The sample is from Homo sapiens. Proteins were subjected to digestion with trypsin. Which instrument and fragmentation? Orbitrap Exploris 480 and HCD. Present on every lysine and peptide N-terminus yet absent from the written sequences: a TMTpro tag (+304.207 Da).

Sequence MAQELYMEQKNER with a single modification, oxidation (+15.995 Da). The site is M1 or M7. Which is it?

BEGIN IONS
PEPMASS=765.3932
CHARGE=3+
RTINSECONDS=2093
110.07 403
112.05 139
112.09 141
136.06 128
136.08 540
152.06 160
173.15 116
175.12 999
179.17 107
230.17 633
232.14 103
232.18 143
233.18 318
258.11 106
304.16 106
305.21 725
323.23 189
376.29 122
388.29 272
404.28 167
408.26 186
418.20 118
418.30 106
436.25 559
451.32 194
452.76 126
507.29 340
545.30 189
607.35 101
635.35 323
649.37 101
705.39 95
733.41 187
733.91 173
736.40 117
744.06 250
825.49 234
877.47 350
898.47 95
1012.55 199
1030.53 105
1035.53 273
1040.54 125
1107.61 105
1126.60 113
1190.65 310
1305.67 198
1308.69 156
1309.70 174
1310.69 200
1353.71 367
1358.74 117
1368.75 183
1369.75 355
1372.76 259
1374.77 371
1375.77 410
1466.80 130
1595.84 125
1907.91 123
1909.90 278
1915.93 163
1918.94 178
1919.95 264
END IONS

Looking at b1 at 436.25, b2 at 507.29 and b5 at 877.47, the match is with M7, not with M1. The modification is on M7: MAQELYM[Oxidation]EQKNER.

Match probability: 99%
Peak identities:
- y1, 175.12
- y2, 304.16
- y3, 418.20
- y6, 1107.61
- b1, 436.25
- b2, 507.29
- b3, 635.35
- b5, 877.47
- b6, 1040.54
- y6-18^2+, 545.30
- y7-64, 1190.65
- y8-64, 1353.71
- y9-64, 1466.80
- y10-64, 1595.84
- a1, 408.26
- a3, 607.35
- a6, 1012.55
- parent-64^3+, 744.06
- R-17 immonium, 112.09
- Y immonium, 136.08
- whole tag, 305.21